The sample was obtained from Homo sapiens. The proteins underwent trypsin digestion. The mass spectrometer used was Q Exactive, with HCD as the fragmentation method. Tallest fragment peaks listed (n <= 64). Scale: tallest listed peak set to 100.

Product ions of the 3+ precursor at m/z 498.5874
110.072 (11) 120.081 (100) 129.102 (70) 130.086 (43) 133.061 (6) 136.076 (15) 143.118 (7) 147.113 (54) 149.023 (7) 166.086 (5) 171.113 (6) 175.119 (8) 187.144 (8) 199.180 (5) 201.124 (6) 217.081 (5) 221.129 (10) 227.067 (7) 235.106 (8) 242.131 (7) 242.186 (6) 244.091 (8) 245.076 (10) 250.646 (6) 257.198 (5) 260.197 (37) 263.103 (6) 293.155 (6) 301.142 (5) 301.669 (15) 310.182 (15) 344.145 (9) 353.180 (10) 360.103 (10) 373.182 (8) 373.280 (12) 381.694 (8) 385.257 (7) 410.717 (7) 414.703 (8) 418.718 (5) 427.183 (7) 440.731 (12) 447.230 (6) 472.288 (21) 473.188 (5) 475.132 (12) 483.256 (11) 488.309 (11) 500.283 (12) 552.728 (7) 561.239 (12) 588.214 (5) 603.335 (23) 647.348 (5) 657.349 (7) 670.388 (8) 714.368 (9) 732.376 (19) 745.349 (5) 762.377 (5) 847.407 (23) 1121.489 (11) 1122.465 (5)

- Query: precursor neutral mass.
  The expression (m/z − 1.00728) × 3 evaluates to 1492.740 Da.

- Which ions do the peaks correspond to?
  {"y1 +K": 147.113, "y2 +L": 260.197, "y3 +I": 373.280, "y3^2": 187.144, "y4 +D": 488.309, "y5 +D": 603.335, "y6 +E": 732.376, "y7 +D": 847.407, "b2 +KK": 257.198, "b2^2": 129.102, "b3 +Q": 385.257, "b4 +D": 500.283, "b4^2": 250.646, "b5 +F": 647.348, "b6 +D": 762.377, "b6^2": 381.694, "b9 +EDD": 1121.489, "b9^2": 561.239, "y1-NH3": 130.086, "y2-H2O": 242.186, "y6-H2O": 714.368, "b4-NH3": 483.256, "b4-NH3^2": 242.131, "b6-NH3": 745.349, "b6-NH3^2": 373.182, "b9-NH3^2": 552.728, "a4": 472.288, "DE-CO internal": 217.081, "DE-H2O internal": 227.067, "DF-CO internal": 235.106, "QD internal": 244.091, "DE internal": 245.076, "DF internal": 263.103, "DDI internal": 344.145, "DED internal": 360.103, "EDDI internal": 473.188, "DEDD internal": 475.132, "immonium F": 120.081}

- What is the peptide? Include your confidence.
  KKQDFDEDDILK
Confidence: 0.99

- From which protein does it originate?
  Eukaryotic translation initiation factor 5B (EIF5B, O60841), residues 49 to 60.